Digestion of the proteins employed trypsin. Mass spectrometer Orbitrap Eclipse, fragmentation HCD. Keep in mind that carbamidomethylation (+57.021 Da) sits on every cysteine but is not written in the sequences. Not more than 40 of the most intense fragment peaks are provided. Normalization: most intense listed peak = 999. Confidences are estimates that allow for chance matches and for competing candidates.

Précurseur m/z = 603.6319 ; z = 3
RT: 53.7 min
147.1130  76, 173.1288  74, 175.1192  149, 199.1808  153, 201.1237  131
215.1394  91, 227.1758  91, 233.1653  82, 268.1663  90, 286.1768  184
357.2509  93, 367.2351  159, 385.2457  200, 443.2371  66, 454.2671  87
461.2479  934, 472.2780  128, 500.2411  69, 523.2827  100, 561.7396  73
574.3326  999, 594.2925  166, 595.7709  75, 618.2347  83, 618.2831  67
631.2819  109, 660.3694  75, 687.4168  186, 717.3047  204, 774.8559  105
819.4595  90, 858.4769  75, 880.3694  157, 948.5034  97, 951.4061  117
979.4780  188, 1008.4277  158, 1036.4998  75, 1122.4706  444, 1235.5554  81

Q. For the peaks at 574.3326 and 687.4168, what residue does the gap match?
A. Difference 113.0842, in line with leucine or isoleucine (L/I) (residue mass 113.0841).

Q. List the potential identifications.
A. {"MEGHYVYAGNILGTQR": "very high, 99%"}

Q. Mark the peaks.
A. 175.1192 (y1); 199.1808 (int. IL-CO); 227.1758 (int. IL); 385.2457 (int. ILGT); 443.2371 (y4-H2O); 461.2479 (y4); 561.7396 (b10 2+); 574.3326 (y5); 618.2347 (b5); 618.2831 (b11 2+); 687.4168 (y6); 717.3047 (b6); 858.4769 (y8); 880.3694 (b7); 951.4061 (b8); 1008.4277 (b9); 1122.4706 (b10); 1235.5554 (b11)

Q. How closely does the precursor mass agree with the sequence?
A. Theory gives m/z 603.6298; the error is then +3.5 ppm.